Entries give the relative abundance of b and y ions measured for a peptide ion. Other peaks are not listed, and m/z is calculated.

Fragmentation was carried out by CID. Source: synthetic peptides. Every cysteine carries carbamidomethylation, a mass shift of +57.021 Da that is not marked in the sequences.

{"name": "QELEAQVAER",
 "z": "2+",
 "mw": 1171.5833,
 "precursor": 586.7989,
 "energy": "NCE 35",
 "mass": [175.119,258.108,304.162,371.193,375.199,401.706,458.248,474.267,500.235,522.770,571.272,602.326,673.363,699.331,798.399,802.405,869.436,915.489,998.479,1044.532],
 "int": [5.00,12.00,25.00,12.00,91.02,3.00,26.00,66.99,8.00,4.00,5.00,56.98,100.00,4.00,6.00,41.99,4.00,35.01,3.00,3.00],
 "ann": ["y1","b2","y2","b3","y3","y7++","y8++","y4","b4","y9++","b5","y5","y6","b6","b7","y7","b8","y8","b9","y9"]}

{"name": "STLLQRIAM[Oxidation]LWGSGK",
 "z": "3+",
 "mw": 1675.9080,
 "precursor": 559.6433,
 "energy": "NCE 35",
 "mass": [189.087,204.134,291.166,302.171,324.179,348.188,350.211,397.697,406.753,415.255,433.215,442.272,489.758,515.789,534.267,543.314,567.808,572.331,631.837,647.351,665.371,688.379,693.882,699.415,737.398,744.921,765.909,794.387,795.445,812.499,865.424,883.536,978.508,1030.571,1143.655],
 "int": [5.00,1.00,2.00,6.00,2.00,18.01,3.00,7.00,6.00,8.00,8.00,11.00,6.00,18.01,58.01,18.01,11.00,11.00,58.01,8.00,16.00,40.99,6.00,9.00,6.00,100.00,4.00,14.00,8.00,3.00,8.00,2.00,1.00,2.00,2.00],
 "ann": ["b2","y2","y3","b3","y6++","y4","b6++","y7++","b7++","b4","y8++","b8++","y9++","b9++","y5","b5","y10++","b10++","y11++","y6","b11++","y12++","b12++","b6","b13++","y13++","b14++","y7","y14++","b7","y8","b8","y9","b9","b10"]}

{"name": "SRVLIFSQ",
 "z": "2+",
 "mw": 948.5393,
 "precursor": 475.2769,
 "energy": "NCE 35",
 "mass": [147.076,234.108,244.140,343.209,358.726,381.177,402.242,456.293,494.261,569.377,607.345,706.413,716.445,803.477],
 "int": [8.00,32.01,3.00,3.00,1.00,85.01,5.00,23.00,17.00,100.00,1.00,9.00,54.00,25.00],
 "ann": ["y1","y2","b2","b3","b6++","y3","b7++","b4","y4","b5","y5","y6","b6","b7"]}

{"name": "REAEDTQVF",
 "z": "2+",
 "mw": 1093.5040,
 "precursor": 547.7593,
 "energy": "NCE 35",
 "mass": [166.086,265.155,351.656,393.213,415.686,465.220,486.231,601.258,702.305,830.364,929.432],
 "int": [5.00,8.00,2.00,1.00,11.00,100.00,2.00,2.00,2.00,34.01,21.00],
 "ann": ["y1","y2","b6++","y3","b7++","b8++","b4","b5","b6","b7","b8"]}

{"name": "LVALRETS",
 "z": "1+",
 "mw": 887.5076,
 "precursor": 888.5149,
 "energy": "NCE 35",
 "mass": [284.197,397.281,492.241,553.382,605.325,676.362,682.425,775.431,783.472],
 "int": [9.00,7.00,6.00,58.98,8.00,9.00,30.00,9.00,100.00],
 "ann": ["b3","b4","y4","b5","y5","y6","b6","y7","b7"]}